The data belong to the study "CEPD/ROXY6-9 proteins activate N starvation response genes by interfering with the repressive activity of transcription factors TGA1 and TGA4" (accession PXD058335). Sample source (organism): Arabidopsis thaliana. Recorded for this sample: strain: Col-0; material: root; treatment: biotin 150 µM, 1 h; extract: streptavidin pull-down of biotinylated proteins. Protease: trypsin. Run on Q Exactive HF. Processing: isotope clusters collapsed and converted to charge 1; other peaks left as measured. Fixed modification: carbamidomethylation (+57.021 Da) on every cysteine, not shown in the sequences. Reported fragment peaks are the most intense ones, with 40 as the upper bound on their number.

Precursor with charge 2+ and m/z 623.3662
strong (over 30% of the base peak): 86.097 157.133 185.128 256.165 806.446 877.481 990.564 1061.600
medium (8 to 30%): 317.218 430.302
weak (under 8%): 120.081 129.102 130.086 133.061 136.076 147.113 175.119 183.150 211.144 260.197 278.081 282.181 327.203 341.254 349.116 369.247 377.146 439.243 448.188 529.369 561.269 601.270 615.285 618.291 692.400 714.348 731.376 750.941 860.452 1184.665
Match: ALAIANM[Dioxidation]VLGLK (prob. 90%)
Modified residues: dioxidation on M7; Elemental formula: C55H100N14O16S; Calculated monoisotopic mass: 1244.7162 Da; Error: +1.3 ppm; Explained intensity: 93%; Cleavages seen: 10 of 11; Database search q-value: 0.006; Residues whose order the peaks leave open: A1-L2
Fragment ions: [(86.097, "immonium L/I"), (129.102, "y1-H2O"), (130.086, "y1-NH3"), (147.113, "y1"), (157.133, "a2"), (185.128, "b2"), (256.165, "b3"), (260.197, "y2"), (278.081, "internal-NM[Dioxidation]"), (317.218, "y3"), (341.254, "a4"), (349.116, "internal-ANM[Dioxidation]"), (369.247, "b4"), (377.146, "internal-NM[Dioxidation]V"), (430.302, "y4"), (439.243, "y8++"), (448.188, "internal-ANM[Dioxidation]V"), (529.369, "y5"), (692.400, "y6"), (806.446, "y7"), (860.452, "y8-NH3"), (877.481, "y8"), (990.564, "y9"), (1061.600, "y10")]